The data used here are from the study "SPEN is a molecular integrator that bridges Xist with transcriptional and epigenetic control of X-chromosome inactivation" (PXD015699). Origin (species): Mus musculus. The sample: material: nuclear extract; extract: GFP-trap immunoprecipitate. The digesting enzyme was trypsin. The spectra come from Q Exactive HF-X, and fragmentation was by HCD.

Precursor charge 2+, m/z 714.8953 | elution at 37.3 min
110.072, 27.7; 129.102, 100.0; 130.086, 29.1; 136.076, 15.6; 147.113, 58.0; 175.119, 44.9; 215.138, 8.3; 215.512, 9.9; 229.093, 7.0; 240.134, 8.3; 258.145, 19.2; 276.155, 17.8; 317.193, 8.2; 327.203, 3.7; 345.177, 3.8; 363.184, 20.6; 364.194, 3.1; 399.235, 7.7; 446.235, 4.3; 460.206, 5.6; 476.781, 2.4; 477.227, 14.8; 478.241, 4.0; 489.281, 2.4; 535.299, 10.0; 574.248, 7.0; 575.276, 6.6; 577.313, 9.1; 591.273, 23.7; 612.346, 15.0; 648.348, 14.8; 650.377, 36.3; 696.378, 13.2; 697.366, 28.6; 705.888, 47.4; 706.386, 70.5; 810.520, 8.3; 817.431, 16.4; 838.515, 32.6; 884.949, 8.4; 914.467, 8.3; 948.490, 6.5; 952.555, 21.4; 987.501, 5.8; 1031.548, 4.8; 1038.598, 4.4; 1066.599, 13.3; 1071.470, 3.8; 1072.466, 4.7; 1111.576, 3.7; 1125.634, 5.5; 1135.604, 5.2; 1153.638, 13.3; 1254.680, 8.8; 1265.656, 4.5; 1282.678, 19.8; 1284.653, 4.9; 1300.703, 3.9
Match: ELRNVLLNNSEK (confidence 99%)
PTMs: none
Theoretical neutral mass: 1427.7732 Da
Precursor mass error: +2.0 ppm
Share of listed intensity explained: 70%
Bond coverage: 8 of 11
Protein: RNA cytosine C(5)-methyltransferase NSUN2 (Nsun2, Q1HFZ0)
Protein positions: 565-576
Observed mass: 1427.776 Da
Residues the ladder does not order: L2-R3, N4-V5
Interpreted peaks: {"y1-H2O": 129.102, "y1-NH3": 130.086, "y1": 147.113, "a2": 215.138, "internal NN": 229.093, "y2-H2O": 258.145, "y2": 276.155, "internal NVL": 327.203, "y3-H2O": 345.177, "y3": 363.184, "b3": 399.235, "y4-NH3": 460.206, "b8^2": 476.781, "y4": 477.227, "y5-NH3": 574.248, "b10^2": 577.313, "y5": 591.273, "b5": 612.346, "y11^2": 650.377, "prec-H2O^2": 705.888, "prec-NH3^2": 706.386, "a7": 810.520, "b7": 838.515, "b8": 952.555, "a9": 1038.598, "b9": 1066.599, "a10": 1125.634, "b10": 1153.638, "a11": 1254.680, "b11-NH3": 1265.656, "b11": 1282.678}